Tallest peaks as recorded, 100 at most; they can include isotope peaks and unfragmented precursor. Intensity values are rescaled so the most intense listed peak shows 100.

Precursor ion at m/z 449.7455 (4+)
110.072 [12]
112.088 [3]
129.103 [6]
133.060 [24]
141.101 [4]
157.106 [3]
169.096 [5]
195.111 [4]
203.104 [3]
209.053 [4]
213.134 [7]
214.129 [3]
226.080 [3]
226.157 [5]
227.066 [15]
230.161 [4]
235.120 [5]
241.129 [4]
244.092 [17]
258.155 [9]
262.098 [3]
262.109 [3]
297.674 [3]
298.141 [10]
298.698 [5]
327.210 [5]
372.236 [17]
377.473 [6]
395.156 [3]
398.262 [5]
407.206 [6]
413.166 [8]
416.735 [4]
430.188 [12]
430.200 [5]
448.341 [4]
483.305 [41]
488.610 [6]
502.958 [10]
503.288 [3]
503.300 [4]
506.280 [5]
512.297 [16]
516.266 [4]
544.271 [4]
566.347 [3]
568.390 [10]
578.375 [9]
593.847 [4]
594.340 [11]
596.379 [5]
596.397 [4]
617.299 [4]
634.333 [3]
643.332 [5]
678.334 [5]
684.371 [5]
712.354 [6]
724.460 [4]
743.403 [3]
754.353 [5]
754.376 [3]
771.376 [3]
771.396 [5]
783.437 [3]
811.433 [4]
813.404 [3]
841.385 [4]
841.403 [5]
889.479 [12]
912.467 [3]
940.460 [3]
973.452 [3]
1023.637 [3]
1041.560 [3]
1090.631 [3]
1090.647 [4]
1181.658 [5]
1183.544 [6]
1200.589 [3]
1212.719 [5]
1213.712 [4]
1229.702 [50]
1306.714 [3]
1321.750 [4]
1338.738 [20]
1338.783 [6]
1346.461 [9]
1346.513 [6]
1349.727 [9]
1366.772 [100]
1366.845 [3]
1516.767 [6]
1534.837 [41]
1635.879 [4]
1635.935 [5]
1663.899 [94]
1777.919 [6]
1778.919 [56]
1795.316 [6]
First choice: RTPKIQVYSRHPAEN
Posterior probability: 0.98
Other candidates: nothing close
Monoisotopic mass: 1794.9489 Da
Explained intensity: 58%
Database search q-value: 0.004
Protein match: Beta-2-microglobulin (B2M, P61769)
Taxon: Homo sapiens
Residues the ladder does not order: R1-T2, P3-K4, Y8-R10
Identified fragments: 133.060 [y1] | 262.098 [y2] | 430.188 [y4] | 973.452 [y8] | 1200.589 [y10] | 258.155 [b2] | 483.305 [b4] | 596.379 [b5] | 298.698 [b5^2] | 724.460 [b6] | 1229.702 [b10] | 1366.772 [b11] | 488.610 [b12^3] | 1534.837 [b13] | 512.297 [b13^3] | 1663.899 [b14] | 244.092 [y2-H2O] | 413.166 [y4-NH3] | 1183.544 [y10-NH3] | 811.433 [y14-H2O^2] | 241.129 [b2-NH3] | 578.375 [b5-H2O] | 1349.727 [b11-NH3] | 230.161 [a2] | 327.210 [a3] | 568.390 [a5] | 141.101 [int. PA-CO] | 169.096 [int. PA] | 235.120 [int. HP] | 298.141 [int. PAE] | 407.206 [int. YSR] | 110.072 [Imm-H] | 112.088 [Imm-R-NH3]

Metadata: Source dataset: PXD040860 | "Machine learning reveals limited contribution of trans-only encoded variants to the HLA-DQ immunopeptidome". The sample comes from Homo sapiens. Sample details: run type: fraction series; strain: IHW09084; material: HLA-homozygous B lymphoblastoid cells; medium: RPMI with 15% fetal bovine serum and sodium pyruvate; extract: HLA-DQ-bound peptides (SPVL3 antibody affinity eluate); fraction: RP-HPLC fraction 16. No protease digestion was performed before the peptides were measured. Instrument: TripleTOF 5600.